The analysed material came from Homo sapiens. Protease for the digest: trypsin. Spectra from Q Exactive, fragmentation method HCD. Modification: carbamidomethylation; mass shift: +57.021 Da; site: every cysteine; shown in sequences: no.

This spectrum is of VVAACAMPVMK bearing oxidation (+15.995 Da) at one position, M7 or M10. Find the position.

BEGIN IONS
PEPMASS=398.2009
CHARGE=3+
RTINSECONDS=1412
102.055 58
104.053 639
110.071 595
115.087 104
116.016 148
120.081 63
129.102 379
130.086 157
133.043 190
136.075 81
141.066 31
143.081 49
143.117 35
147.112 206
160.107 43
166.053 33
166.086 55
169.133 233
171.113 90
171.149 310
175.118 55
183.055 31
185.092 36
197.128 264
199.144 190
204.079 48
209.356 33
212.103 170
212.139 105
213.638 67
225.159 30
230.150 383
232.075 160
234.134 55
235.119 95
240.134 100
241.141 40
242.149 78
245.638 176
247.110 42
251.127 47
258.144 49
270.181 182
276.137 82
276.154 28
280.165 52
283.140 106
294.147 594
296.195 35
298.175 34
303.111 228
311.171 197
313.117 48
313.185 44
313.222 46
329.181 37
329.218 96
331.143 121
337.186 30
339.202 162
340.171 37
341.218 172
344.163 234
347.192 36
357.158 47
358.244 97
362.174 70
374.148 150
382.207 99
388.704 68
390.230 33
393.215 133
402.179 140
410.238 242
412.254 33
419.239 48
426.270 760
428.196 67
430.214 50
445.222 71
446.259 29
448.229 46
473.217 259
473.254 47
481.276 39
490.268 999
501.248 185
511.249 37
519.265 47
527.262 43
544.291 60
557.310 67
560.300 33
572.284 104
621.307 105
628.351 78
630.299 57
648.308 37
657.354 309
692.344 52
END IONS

Evidence: y4++ at 245.638, y2+ at 294.147 and y4+ at 490.268. Fits M10. Does not fit M7. The site is M10, and the peptide is written VVAACAMPVM(+15.99)K.

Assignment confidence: 99%
Annotation: 147.11 is y1+, 294.15 is y2+, 393.22 is y3+, 490.27 is y4+, 245.64 is y4++, 621.31 is y5+, 692.34 is y6+, 199.14 is b2+, 270.18 is b3+, 341.22 is b4+, 501.25 is b5+, 572.28 is b6+, 129.10 is y1-H2O+, 130.09 is y1-NH3+, 230.15 is y2-CH4SO+, 276.14 is y2-H2O+, 329.22 is y3-CH4SO+, 426.27 is y4-CH4SO+, 213.64 is y4-CH4SO++, 557.31 is y5-CH4SO+, 628.35 is y6-CH4SO+, 171.15 is a2+, 313.22 is a4+, 473.25 is a5+, 544.29 is a6+, 242.15 is int(VAA), 303.11 is int(AAC), 344.16 is int(PVM(+15.99)), 374.15 is int(AACA), 402.18 is int(VAAC), 104.05 is Imm-M, 133.04 is Imm-C(cam)